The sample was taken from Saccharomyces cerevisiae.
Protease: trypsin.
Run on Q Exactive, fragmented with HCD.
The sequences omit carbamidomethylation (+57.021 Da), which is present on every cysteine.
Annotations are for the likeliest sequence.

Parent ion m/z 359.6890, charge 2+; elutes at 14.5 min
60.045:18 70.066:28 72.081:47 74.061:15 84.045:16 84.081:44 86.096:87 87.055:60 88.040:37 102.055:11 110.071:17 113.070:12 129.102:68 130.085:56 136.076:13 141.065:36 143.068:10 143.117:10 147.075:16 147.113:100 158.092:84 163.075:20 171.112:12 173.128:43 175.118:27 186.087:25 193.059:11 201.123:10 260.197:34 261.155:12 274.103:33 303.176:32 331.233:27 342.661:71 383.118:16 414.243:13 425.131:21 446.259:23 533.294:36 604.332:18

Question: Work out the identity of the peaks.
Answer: 147.113 y1, 260.197 y2, 331.233 y3, 446.259 y4, 533.294 y5, 604.332 y6, 186.087 b2, 129.102 y1-H2O, 130.085 y1-NH3, 87.055 a1, 158.092 a2, 274.103 int(ASD), 60.045 imm. S, 84.081 imm. K-NH3, 86.096 imm. L/I, 88.040 imm. D

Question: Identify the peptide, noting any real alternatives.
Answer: NASDALK
Est. probability: 99%